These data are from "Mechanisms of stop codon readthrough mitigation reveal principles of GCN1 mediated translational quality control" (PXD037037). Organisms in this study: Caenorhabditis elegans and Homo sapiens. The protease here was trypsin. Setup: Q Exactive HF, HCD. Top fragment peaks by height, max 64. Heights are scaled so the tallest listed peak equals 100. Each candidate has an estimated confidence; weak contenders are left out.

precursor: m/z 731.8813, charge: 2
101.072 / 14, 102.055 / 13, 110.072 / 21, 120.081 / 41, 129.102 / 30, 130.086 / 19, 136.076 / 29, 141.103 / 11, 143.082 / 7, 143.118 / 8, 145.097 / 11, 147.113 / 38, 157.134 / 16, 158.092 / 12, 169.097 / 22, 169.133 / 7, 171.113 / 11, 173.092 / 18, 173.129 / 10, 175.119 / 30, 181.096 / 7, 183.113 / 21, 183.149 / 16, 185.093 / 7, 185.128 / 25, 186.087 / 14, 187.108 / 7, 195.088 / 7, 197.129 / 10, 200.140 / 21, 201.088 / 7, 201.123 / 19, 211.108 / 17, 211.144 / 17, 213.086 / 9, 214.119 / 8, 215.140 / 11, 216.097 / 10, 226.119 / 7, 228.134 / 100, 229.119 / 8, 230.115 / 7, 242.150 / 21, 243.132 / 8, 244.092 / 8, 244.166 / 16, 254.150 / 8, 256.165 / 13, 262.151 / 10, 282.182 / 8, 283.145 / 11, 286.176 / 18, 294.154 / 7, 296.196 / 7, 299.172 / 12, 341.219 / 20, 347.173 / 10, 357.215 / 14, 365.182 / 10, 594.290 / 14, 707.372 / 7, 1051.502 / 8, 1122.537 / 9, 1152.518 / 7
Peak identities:
147.113  y1
365.182  y2
594.290  y4
707.372  y5
1051.502  y8
1122.537  y9
228.134  b2
341.219  b3
129.102  y1-H2O
130.086  y1-NH3
347.173  y2-H2O
211.108  b2-NH3
200.140  a2
299.172  int. NLA
101.072  imm Q
102.055  imm E
Possible sequences:
1) LNLANTEITQW[Dioxidation]K: 90%
Modifications: dioxidation on W11; Elemental formula: C64H103N17O22; Calculated mass: 1461.7464 Da; Precursor mass error: +1.2 ppm; Explained intensity: 35%; Bonds covered: 7 of 11; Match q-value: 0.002; From protein: Paramyosin (unc-15, P10567); Location: 288-299